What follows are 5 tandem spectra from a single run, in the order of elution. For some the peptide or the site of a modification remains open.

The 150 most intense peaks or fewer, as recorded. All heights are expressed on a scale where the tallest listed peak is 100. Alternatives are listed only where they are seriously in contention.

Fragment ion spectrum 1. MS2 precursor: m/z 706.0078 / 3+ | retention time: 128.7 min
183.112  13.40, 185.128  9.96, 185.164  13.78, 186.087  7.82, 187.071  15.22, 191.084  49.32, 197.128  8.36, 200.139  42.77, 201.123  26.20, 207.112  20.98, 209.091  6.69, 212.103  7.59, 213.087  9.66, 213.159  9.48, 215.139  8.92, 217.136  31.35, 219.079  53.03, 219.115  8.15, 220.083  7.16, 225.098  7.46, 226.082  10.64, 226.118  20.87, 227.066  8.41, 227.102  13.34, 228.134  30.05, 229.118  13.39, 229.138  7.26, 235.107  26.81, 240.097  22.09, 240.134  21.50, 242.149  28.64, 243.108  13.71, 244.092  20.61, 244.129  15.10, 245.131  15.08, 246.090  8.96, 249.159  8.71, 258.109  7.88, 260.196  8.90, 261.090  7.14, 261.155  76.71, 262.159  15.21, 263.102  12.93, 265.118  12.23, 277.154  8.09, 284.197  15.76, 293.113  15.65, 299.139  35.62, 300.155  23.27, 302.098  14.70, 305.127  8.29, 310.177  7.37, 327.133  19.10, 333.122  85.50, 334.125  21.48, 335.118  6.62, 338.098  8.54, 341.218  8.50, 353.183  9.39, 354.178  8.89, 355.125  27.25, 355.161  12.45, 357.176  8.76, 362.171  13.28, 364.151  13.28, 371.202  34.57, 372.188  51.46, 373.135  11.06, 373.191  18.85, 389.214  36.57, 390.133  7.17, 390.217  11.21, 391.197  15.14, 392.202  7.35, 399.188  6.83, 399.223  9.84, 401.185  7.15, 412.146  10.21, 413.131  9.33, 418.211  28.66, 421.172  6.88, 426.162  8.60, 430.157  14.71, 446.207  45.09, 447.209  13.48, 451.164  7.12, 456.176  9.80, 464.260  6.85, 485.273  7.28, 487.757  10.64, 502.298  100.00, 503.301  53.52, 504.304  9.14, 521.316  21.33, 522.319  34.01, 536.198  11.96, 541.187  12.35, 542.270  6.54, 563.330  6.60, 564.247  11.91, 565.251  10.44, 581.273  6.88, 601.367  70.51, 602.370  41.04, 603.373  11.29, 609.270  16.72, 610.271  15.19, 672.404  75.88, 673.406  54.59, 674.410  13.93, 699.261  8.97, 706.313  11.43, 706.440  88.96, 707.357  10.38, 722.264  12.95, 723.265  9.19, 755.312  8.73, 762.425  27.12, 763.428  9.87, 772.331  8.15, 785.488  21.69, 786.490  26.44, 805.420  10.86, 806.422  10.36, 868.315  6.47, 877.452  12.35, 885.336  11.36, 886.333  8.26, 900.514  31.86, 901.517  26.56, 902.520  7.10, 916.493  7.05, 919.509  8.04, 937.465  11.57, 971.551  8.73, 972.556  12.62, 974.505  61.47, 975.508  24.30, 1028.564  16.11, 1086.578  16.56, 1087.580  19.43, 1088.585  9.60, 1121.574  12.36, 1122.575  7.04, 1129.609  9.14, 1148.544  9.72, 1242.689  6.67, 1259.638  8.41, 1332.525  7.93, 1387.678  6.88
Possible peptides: no peptide assigned
Neutral mass: 2115.002 Da

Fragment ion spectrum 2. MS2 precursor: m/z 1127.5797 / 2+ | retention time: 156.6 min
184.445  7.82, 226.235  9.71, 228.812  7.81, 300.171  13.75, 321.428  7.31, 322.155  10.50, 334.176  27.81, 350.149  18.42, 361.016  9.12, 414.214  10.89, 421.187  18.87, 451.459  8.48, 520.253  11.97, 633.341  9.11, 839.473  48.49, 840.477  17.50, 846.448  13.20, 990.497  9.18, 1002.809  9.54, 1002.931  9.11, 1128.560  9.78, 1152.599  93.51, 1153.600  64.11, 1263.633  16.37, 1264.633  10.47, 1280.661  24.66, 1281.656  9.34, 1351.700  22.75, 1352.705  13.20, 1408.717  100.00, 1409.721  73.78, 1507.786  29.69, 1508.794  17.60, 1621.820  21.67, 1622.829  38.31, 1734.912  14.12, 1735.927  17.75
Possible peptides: unassigned
Neutral mass: 2253.145 Da

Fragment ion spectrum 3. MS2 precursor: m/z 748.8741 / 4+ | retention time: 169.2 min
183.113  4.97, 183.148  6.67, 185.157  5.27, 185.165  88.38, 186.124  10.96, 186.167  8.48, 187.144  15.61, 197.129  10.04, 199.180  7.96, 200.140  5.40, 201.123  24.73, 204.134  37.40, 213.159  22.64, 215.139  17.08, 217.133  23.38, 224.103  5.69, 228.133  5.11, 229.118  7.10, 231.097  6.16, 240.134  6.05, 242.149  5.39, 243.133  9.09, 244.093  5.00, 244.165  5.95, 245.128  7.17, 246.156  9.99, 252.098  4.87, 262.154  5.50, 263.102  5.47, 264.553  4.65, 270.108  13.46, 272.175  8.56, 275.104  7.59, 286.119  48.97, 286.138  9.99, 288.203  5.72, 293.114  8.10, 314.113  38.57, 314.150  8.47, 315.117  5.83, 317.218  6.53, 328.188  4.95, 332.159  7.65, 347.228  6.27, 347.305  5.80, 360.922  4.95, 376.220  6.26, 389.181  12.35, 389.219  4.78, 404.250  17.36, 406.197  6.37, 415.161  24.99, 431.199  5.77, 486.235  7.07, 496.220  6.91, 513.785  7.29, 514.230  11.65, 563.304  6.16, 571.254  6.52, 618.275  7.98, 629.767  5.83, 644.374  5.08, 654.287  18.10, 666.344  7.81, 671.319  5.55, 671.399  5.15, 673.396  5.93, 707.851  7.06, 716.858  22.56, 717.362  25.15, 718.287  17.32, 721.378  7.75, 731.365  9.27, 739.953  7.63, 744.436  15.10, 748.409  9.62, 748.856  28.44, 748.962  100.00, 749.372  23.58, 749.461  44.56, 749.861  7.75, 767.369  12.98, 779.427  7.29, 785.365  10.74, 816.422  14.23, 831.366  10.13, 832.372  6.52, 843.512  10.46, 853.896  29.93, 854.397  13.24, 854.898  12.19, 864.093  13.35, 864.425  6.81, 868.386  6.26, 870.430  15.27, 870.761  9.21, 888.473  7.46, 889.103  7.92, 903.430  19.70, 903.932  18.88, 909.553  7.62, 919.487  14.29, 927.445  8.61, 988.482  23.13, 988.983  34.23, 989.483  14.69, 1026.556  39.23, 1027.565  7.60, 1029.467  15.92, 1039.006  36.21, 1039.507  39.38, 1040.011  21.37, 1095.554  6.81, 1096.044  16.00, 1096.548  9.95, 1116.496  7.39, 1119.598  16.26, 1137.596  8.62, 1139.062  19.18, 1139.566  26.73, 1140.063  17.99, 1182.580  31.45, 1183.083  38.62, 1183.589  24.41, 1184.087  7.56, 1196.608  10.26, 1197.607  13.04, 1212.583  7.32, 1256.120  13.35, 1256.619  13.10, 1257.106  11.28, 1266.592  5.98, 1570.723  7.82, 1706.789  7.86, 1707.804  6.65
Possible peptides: unassigned
Neutral mass: 2991.467 Da

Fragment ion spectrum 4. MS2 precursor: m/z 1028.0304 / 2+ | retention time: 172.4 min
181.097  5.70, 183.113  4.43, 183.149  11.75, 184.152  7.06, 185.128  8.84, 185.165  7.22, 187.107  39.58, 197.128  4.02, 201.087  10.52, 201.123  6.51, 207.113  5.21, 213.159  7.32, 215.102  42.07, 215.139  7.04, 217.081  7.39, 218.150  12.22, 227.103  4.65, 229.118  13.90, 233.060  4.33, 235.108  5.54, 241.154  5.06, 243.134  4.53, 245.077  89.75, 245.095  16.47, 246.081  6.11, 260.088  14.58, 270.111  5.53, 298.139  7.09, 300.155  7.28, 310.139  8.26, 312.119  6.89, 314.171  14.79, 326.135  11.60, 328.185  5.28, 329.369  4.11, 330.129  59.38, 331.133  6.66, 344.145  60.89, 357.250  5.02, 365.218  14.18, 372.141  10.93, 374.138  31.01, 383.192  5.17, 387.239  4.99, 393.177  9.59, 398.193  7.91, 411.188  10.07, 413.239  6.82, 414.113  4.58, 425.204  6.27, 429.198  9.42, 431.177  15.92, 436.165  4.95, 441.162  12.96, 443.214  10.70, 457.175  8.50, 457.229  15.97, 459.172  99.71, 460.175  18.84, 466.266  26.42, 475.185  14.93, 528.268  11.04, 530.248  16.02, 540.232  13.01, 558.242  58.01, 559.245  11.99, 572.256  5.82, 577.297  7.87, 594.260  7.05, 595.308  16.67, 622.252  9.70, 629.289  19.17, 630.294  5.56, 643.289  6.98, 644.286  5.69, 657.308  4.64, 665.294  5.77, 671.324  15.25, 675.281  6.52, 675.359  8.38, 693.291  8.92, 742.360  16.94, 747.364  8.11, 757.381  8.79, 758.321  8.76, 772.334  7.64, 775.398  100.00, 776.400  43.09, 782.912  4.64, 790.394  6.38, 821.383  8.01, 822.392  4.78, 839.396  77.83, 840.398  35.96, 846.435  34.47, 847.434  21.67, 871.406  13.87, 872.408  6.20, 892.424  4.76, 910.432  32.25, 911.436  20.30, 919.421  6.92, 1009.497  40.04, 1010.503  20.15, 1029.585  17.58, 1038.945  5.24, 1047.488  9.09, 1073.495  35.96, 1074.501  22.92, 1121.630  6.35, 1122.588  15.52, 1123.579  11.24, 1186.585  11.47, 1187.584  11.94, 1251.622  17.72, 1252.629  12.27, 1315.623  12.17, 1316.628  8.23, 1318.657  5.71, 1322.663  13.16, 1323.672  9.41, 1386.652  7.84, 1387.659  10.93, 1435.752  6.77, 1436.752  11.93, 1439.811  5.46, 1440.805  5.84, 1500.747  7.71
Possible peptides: no confident match
Neutral mass: 2054.046 Da
Some peaks fit a peptide that may have been co-isolated: DVDEVIAEIYAPM(+15.99)ETFAK, 2+, precursor 1028.99. Ions: b2 215.102, y2 218.150, b3 330.129, y3 365.218, b4 459.172, y4 466.266, b5 558.242, y5 595.308, b6 671.324, b7 742.360, y7 839.396, b8 871.406, y8 910.432, y9 1073.495, y10 1186.585, y11 1315.623, y12 1386.652

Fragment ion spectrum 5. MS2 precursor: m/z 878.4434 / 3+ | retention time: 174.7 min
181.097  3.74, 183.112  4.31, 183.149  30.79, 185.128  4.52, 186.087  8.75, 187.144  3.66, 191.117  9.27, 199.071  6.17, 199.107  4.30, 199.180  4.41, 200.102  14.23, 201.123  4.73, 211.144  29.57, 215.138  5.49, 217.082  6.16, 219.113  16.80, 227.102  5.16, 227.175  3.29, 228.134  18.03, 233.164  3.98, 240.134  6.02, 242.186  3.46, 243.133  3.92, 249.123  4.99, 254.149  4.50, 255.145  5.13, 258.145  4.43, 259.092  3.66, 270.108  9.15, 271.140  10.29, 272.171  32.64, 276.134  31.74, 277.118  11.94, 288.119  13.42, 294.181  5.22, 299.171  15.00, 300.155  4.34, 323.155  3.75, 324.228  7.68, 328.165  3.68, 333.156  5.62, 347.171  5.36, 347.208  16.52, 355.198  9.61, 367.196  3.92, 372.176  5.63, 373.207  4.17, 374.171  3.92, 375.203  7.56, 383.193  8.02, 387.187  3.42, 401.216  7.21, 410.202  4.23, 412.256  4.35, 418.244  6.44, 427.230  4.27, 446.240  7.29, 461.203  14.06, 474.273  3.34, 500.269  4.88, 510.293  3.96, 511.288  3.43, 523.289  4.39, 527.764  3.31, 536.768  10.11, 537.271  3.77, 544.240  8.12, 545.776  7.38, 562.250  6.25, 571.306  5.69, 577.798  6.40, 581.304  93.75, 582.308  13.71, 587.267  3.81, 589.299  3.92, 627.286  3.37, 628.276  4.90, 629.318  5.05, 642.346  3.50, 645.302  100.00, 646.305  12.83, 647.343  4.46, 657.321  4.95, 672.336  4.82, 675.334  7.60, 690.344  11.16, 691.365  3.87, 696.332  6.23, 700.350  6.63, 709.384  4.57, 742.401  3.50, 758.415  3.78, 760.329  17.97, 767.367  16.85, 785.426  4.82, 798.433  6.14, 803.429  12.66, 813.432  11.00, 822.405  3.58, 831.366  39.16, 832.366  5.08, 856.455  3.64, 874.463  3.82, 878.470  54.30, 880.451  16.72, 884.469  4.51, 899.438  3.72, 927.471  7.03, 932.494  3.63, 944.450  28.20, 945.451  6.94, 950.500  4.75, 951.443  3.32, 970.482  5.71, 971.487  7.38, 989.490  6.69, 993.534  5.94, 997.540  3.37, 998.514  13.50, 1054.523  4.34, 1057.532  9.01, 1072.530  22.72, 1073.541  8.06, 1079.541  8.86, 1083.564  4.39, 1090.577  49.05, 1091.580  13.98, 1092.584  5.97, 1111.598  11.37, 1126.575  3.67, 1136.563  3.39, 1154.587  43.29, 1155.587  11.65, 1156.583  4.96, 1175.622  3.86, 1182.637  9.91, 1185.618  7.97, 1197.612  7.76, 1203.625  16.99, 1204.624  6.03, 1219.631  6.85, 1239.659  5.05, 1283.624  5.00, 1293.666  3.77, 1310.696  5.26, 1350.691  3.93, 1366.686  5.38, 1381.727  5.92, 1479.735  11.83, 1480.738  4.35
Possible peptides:
* ALAGRGIGILM(+15.99)ATHHPDHAFM(+15.99)AASR - 0.20
* LDQWMTGIDFKTGLGSGSTKFDTK - 0.05
Another sequence also explains some of the peaks.
Neutral mass: 2632.308 Da
Assigned peaks (top candidate):
ion	m/z
b2	185.128
b6-NH3++	255.145
y5++	276.134
y11++	628.276
b15++	758.415
b16-NH3++	798.433
y19++	1054.523

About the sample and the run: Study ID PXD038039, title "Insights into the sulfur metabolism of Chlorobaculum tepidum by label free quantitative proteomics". The sample under study is from Chlorobaculum tepidum TLS. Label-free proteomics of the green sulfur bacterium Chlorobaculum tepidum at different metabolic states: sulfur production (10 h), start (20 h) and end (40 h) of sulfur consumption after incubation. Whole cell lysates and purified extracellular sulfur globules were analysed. The sample: material: whole cell lysate; time: 20 hours post incubation. The digesting enzyme was trypsin. Spectra were acquired by HCD fragmentation.